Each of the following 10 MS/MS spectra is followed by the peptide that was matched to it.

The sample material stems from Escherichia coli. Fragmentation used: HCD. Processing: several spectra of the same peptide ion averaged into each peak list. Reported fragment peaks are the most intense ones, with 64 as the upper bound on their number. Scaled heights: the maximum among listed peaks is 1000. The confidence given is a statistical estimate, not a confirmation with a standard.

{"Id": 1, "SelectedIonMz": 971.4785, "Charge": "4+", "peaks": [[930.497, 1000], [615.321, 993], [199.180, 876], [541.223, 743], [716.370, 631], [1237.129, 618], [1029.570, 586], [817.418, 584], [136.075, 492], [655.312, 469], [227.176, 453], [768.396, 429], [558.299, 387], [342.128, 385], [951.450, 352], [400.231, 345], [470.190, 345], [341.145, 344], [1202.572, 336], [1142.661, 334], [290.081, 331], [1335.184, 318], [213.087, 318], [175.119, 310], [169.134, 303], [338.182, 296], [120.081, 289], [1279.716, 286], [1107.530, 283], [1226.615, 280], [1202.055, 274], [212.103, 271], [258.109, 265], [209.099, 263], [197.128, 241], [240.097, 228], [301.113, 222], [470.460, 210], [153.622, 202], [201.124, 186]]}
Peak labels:
y1	175.12
y4	400.23
y6	558.30
y7	615.32
y8	716.37
y9	817.42
y10	930.50
y11	1029.57
y12	1142.66
y13	1279.72
b2	227.18
a2	199.18
internal PD	213.09
internal EQ-H2O	240.10
internal EQ	258.11
internal C[Carbamidomethyl]E	290.08
internal PDE	342.13
internal PDEQ	470.19
internal PDEQA	541.22
Putative peptide: LIPDEQAIIEQTLC[Carbamidomethyl]ELVDEM[Oxidation]SC[Carbamidomethyl]HLVLTTGGTGPAR 0.85 / another sequence or form 0.15
PTMs: carbamidomethylation on C14, oxidation on M20 and carbamidomethylation on C22
Bond coverage: 11 of 34
Taxon: Escherichia coli

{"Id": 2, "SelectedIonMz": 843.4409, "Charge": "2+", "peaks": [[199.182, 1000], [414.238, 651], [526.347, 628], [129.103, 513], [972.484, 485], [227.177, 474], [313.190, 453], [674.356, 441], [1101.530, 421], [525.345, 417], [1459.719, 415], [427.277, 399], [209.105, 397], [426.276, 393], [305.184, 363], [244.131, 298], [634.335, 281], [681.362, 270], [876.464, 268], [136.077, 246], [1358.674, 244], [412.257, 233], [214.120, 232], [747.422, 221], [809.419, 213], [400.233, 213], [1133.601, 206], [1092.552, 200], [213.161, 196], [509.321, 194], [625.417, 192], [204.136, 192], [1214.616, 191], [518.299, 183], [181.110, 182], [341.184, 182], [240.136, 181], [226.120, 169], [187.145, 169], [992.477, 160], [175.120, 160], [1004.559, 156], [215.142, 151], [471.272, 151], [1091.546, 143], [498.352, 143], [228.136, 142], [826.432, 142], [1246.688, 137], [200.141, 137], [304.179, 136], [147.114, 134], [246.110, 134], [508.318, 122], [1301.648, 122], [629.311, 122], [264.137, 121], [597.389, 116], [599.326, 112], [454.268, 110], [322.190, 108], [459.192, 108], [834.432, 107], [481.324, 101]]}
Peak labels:
y1	147.11
y2	204.14
y3	305.18
y5	518.30
y6	681.36
y7	809.42
y8	972.48
y9	1101.53
y10	1214.62
y11	1301.65
y12	1358.67
y13	1459.72
b2	227.18
y1-H2O	129.10
b5-H2O	454.27
a2	199.18
internal TGS	246.11
Imm-Y	136.08
Putative peptide: LITGSLEYQYNVTGK 0.99
PTMs: none
Bond coverage: 12 of 14
Taxon: Escherichia coli

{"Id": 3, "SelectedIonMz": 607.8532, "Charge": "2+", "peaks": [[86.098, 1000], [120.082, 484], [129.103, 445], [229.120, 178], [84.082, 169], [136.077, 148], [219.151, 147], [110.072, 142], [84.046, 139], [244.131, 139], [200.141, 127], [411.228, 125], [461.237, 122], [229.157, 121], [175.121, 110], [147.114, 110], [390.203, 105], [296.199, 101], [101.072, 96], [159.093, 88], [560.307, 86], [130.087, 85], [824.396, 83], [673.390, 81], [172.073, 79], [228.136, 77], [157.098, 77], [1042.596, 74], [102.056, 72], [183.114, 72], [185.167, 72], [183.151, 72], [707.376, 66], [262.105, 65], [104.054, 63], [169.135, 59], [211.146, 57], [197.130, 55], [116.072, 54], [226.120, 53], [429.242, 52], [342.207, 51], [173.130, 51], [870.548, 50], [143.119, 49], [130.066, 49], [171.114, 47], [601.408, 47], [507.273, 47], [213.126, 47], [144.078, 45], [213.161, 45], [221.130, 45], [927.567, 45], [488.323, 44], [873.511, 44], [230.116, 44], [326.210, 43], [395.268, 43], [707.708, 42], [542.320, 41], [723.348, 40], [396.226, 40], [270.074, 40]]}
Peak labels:
y2	262.11
y3	390.20
y4	461.24
y5	560.31
y6	673.39
y8	873.51
b2	229.12
b3	342.21
b4	429.24
b5	542.32
b4-H2O	411.23
Imm-E-H2O	84.05
Imm-K-NH3	84.08
Imm-L/I	86.10
Imm-E	102.06
Putative peptide: LDLSLLVAKNE 0.99
PTMs: none
Bond coverage: 8 of 10

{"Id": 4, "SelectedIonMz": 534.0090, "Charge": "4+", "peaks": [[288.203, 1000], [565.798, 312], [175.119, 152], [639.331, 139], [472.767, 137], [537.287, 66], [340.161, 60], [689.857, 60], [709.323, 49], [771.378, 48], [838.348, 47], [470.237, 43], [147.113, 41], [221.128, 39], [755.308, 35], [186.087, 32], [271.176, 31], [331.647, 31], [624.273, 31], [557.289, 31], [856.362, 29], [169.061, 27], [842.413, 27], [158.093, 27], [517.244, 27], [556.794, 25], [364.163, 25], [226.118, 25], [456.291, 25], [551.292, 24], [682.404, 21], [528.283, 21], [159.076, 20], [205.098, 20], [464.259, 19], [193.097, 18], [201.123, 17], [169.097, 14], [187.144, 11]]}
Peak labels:
y1	175.12
y2	288.20
y4	456.29
y9 2+	472.77
y10 2+	537.29
y11 2+	565.80
y12 2+	639.33
y13 2+	689.86
b6	624.27
b7	755.31
b8	856.36
y1-NH3	158.09
y2-NH3	271.18
y6-NH3	682.40
y10-H2O 2+	528.28
y11-H2O 2+	556.79
y11-NH3 2+	557.29
b8-H2O	838.35
internal GT	159.08
internal AP	169.10
internal FG	205.10
Putative peptide: LGSHNDMTFGEGTSSRAPLR 0.90
PTMs: none
Bond coverage: 9 of 19
Taxon: Escherichia coli

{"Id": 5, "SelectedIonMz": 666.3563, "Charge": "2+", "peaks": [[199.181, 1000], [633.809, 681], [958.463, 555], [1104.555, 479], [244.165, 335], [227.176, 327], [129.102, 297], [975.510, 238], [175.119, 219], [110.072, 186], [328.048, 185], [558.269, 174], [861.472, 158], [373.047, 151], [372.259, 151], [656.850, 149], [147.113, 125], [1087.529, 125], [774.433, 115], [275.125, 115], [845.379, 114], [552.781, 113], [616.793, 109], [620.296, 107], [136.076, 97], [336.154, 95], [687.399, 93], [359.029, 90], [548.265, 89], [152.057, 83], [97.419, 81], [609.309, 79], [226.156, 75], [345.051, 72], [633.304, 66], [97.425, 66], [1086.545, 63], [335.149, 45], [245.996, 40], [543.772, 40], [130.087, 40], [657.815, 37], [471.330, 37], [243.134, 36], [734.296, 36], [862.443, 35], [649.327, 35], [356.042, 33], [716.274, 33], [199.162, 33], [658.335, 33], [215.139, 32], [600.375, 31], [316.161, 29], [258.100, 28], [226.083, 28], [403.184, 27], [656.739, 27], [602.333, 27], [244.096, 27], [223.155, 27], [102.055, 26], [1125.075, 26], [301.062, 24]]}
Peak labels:
y1	147.11
y2	244.17
y3	372.26
y4	471.33
y5	600.38
y6	687.40
y7	774.43
y8	861.47
b2	227.18
b5	558.27
y1-H2O	129.10
y1-NH3	130.09
y2-H2O	226.16
y9-H2O	958.46
y10-H2O	1087.53
a2	199.18
internal IE-CO	215.14
internal IE	243.13
internal SSEV	403.18
Imm-E	102.06
Putative peptide: LIEN[Deamidated]SSSEVKPK 0.99
PTMs: deamidation on N4
Bond coverage: 9 of 11
Taxon: Escherichia coli

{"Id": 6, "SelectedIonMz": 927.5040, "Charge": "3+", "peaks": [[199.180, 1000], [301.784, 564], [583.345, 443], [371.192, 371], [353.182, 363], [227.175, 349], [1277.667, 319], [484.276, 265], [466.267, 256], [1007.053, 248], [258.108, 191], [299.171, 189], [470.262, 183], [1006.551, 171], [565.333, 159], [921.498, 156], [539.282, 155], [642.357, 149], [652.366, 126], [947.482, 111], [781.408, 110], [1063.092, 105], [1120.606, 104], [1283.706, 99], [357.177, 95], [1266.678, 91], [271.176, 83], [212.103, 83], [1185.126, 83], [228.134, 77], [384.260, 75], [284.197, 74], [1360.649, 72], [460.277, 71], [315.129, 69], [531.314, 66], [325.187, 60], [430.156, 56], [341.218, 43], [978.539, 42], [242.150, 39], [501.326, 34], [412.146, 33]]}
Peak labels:
y4	501.33
y12	1283.71
y12 2+	642.36
y17 2+	921.50
y19 2+	1006.55
y20 2+	1063.09
y21 2+	1120.61
y22 2+	1185.13
y25 2+	1277.67
b2	227.18
b3	284.20
b4	341.22
y12-NH3	1266.68
a2	199.18
internal LGG	228.13
internal GAE	258.11
internal LGGA	299.17
internal GGAE	315.13
internal TTPG	357.18
y19 2+ isotope	1007.05
Putative peptide: LLGGAEDLGITC[Carbamidomethyl]ALIPTTTPGVEIGRR 0.90
PTMs: carbamidomethylation on C12
Bond coverage: 10 of 26
Taxon: Escherichia coli

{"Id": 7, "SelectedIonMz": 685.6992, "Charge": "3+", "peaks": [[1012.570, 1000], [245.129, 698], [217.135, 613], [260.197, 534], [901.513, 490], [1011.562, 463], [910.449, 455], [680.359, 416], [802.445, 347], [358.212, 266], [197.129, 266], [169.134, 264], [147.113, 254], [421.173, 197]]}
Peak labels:
y1	147.11
y2	260.20
y6	680.36
y8	910.45
b7	802.45
b8	901.51
internal YAAD	421.17
Putative peptide: KVVNVDFVMLTEYAADIK 0.90
PTMs: none
Bond coverage: 6 of 17
Taxon: Escherichia coli

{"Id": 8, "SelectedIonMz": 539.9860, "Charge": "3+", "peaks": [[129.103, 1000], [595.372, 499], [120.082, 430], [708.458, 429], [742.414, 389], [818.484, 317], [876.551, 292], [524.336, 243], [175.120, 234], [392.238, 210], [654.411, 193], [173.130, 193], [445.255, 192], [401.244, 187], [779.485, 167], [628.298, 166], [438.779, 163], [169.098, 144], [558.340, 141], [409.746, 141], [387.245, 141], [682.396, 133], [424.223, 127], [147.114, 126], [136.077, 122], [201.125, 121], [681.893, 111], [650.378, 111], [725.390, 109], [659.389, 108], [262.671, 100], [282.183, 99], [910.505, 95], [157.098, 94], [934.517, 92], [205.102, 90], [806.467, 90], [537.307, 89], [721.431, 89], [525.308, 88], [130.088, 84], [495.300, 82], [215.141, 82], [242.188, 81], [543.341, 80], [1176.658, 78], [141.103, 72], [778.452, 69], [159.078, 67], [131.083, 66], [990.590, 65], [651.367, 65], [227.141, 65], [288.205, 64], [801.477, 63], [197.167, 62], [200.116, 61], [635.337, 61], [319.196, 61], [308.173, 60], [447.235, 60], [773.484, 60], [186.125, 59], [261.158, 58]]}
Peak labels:
y1	175.12
y2	288.21
y4	524.34
y4 2+	262.67
y5	595.37
y6	708.46
y8	876.55
y8 2+	438.78
y9	990.59
y11	1176.66
b2	242.19
b7	742.41
b9	910.51
b7-NH3	725.39
internal PAI	282.18
internal AHV	308.17
Putative peptide: KLTVADNPAIAHVIR 0.99
PTMs: none
Bond coverage: 9 of 14

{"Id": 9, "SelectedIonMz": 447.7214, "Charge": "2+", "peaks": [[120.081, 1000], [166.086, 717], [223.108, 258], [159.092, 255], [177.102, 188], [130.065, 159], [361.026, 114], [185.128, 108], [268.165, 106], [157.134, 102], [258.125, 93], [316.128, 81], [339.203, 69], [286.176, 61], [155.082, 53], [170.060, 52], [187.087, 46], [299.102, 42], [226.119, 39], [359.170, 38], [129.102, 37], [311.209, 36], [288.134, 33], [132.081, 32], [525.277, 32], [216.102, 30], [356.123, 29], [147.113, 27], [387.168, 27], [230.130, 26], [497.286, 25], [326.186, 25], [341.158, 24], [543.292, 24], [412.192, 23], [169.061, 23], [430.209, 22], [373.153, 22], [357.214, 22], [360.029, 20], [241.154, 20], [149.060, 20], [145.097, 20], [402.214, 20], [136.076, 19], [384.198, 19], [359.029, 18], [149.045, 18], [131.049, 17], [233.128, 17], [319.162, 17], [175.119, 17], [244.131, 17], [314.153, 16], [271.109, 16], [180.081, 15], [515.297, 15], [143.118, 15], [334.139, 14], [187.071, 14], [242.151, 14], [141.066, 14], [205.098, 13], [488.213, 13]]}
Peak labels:
y1	166.09
y2	223.11
b2	185.13
b3	286.18
b4	357.21
b5	543.29
y2-H2O	205.10
y3-H2O	334.14
b3-H2O	268.17
b4-H2O	339.20
b5-H2O	525.28
a2	157.13
a5	515.30
internal EG-H2O	169.06
internal EG	187.07
internal ATA-H2O	226.12
internal AW-CO	230.13
internal ATA	244.13
internal AW	258.13
internal WE-CO	288.13
internal WE	316.13
internal TAW-H2O	341.16
internal TAW	359.17
internal WEG	373.15
internal AWE	387.17
internal ATAW	430.21
internal TAWE	488.21
Imm-F	120.08
Imm-W	159.09
Putative peptide: LATAWEGF 0.99
PTMs: none
Bond coverage: 6 of 7
Taxon: Escherichia coli

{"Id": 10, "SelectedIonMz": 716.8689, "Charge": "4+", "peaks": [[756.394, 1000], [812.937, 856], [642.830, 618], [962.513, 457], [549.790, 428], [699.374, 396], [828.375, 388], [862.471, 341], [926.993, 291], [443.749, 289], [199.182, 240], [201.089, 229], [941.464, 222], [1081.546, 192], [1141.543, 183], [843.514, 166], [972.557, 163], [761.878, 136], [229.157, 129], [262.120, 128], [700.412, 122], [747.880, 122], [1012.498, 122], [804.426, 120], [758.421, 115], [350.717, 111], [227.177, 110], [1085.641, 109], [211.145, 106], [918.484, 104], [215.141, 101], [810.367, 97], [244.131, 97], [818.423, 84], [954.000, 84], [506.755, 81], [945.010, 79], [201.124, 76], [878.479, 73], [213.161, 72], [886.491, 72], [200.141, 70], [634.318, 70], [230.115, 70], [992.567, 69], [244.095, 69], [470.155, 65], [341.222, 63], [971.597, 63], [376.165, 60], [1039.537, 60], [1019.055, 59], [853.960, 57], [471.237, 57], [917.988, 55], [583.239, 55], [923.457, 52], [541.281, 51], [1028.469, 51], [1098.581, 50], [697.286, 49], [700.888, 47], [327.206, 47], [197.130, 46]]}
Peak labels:
y5 2+	350.72
y7	886.49
y7 2+	443.75
y9	1098.58
y9 2+	549.79
y10 2+	642.83
y11 2+	699.37
y12 2+	756.39
y13 2+	812.94
y14 2+	862.47
y15 2+	926.99
y16 2+	962.51
y17 2+	1019.06
b2	227.18
b8	828.38
b9	941.46
b10	1012.50
b11	1141.54
y9-NH3	1081.55
y9-NH3 2+	541.28
y10-NH3 2+	634.32
y12-NH3 2+	747.88
y13-NH3 2+	804.43
y14-NH3 2+	853.96
y15-H2O 2+	917.99
y15-NH3 2+	918.48
y16-NH3 2+	954.00
b8-H2O	810.37
b9-H2O	923.46
a2	199.18
internal AE	201.09
internal VL	213.16
internal DQ	244.10
internal VLN	327.21
internal LNL	341.22
internal ADRQ	471.24
Putative peptide: LIDQGDDAIAEVLNLWPDADRQQLR 0.99
PTMs: none
Bond coverage: 12 of 24
Taxon: Escherichia coli